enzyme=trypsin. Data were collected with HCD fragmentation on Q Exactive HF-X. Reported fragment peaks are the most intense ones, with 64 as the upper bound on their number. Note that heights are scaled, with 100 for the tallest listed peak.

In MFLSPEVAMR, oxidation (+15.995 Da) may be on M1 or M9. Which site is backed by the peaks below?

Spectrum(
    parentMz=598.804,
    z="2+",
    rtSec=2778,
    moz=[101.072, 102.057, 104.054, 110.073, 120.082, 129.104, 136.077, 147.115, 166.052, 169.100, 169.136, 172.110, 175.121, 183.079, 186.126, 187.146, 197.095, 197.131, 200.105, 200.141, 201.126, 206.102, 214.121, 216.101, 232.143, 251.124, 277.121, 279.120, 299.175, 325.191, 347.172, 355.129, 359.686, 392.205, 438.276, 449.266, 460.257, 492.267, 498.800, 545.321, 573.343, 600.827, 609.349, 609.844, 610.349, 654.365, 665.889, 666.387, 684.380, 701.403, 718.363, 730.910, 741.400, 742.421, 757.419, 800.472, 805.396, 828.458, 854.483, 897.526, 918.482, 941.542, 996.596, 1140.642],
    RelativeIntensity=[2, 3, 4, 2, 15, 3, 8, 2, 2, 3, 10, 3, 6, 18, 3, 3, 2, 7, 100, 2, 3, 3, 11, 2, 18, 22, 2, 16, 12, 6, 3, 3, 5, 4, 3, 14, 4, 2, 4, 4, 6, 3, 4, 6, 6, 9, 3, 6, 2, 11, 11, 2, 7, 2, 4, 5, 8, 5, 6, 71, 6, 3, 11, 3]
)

b2 at 279.120, y6 at 718.363 and y7 at 805.396 will fit M9 but will not fit M1. The modification is on M9: MFLSPEVAM(ox)R.

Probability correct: 0.99
Annotated peaks: 175.121 y1 +R; 492.267 y4 +VAM(ox); 718.363 y6 +PE; 359.686 y6²⁺; 805.396 y7 +S; 918.482 y8 +L; 279.120 b2 +MF; 392.205 b3 +L; 654.365 y6-CH4SO; 741.400 y7-CH4SO; 854.483 y8-CH4SO; 251.124 a2; 102.057 imm(E); 104.054 imm(M); 120.082 imm(F)
Probable co-eluting peptide: VNVNTEAQLAFHQAVR/3 at m/z 599.66, with 214.121 b2; 610.349 y5; 757.419 y6; 828.458 y7; 941.542 y8; 1140.642 y10